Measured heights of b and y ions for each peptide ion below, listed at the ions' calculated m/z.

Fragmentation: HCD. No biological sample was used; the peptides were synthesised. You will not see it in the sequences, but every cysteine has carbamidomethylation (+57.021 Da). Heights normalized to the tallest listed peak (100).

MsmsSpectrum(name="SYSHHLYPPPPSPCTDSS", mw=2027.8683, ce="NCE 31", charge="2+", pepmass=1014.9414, ms2={193.082: (2.1, "y2"), 475.194: (6.1, "b4"), 541.756: (7.6, "b9²⁺"), 569.187: (2.9, "y5"), 590.283: (5.8, "b10²⁺"), 612.253: (30.8, "b5"), 666.240: (56.0, "y6"), 725.337: (48.3, "b6"), 753.272: (4.3, "y7"), 850.325: (13.1, "y8"), 861.391: (10.5, "b15²⁺"), 888.400: (100.0, "b7"), 947.378: (59.4, "y9"), 985.453: (18.9, "b8"), 1044.430: (34.5, "y10"), 1082.505: (10.9, "b9"), 1141.483: (69.3, "y11"), 1179.558: (6.4, "b10"), 1276.611: (2.2, "b11"), 1363.643: (8.8, "b12")})

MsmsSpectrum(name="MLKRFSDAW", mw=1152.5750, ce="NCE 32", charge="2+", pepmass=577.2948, ms2={205.097: (73.6, "y1"), 245.132: (11.4, "b2"), 276.134: (27.2, "y2"), 439.731: (26.5, "b7²⁺"), 455.233: (10.7, "y7²⁺"), 475.250: (22.5, "b8²⁺"), 511.775: (14.9, "y8²⁺"), 529.328: (8.3, "b4"), 676.396: (6.5, "b5"), 763.428: (7.8, "b6"), 781.363: (20.7, "y6"), 878.455: (100.0, "b7"), 909.458: (74.7, "y7"), 949.492: (78.1, "b8"), 1022.542: (26.5, "y8")})

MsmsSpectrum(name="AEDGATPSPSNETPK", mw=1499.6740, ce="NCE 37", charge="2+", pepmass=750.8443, ms2={147.113: (4.0, "y1"), 201.087: (25.5, "b2"), 244.166: (23.2, "y2"), 316.114: (9.1, "b3"), 345.213: (13.0, "y3"), 373.135: (8.9, "b4"), 386.695: (4.9, "y7²⁺"), 430.211: (1.3, "y8²⁺"), 444.173: (6.0, "b5"), 474.256: (3.4, "y4"), 478.738: (5.2, "y9²⁺"), 545.220: (4.4, "b6"), 588.299: (5.4, "y5"), 675.331: (4.4, "y6"), 772.384: (50.5, "y7"), 859.416: (17.6, "y8"), 956.468: (100.0, "y9"), 1057.516: (19.4, "y10"), 1128.553: (2.3, "y11"), 1185.575: (2.9, "y12"), 1300.602: (2.6, "y13")})

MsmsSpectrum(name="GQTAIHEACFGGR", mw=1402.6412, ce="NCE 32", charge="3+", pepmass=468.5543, ms2={145.085: (0.6, "y3²⁺"), 175.119: (6.8, "y1"), 186.087: (31.2, "b2"), 218.619: (2.2, "y4²⁺"), 232.140: (3.4, "y2"), 287.135: (4.7, "b3"), 289.162: (29.7, "y3"), 298.634: (4.0, "y5²⁺"), 358.172: (0.7, "b4"), 436.230: (36.7, "y4"), 467.203: (100.0, "y8²⁺"), 523.745: (16.7, "y9²⁺"), 559.264: (12.0, "y10²⁺"), 596.261: (28.2, "y5"), 609.788: (29.0, "y11²⁺"), 667.298: (59.8, "y6"), 796.341: (70.2, "y7"), 933.400: (41.1, "y8"), 1046.484: (4.6, "y9")})

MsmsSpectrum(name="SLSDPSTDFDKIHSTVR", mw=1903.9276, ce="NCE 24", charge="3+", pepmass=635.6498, ms2={175.119: (2.8, "y1"), 201.123: (39.7, "b2"), 288.155: (5.4, "b3"), 300.167: (1.4, "y5²⁺"), 403.182: (8.6, "b4"), 420.756: (1.2, "y7²⁺"), 462.267: (1.5, "y4"), 500.235: (1.0, "b5"), 551.804: (2.3, "y9²⁺"), 599.326: (5.3, "y5"), 609.317: (3.1, "y10²⁺"), 659.841: (4.9, "y11²⁺"), 703.357: (7.1, "y12²⁺"), 722.341: (1.5, "b13²⁺"), 751.884: (91.8, "y13²⁺"), 809.397: (20.3, "y14²⁺"), 852.913: (100.0, "y15²⁺")})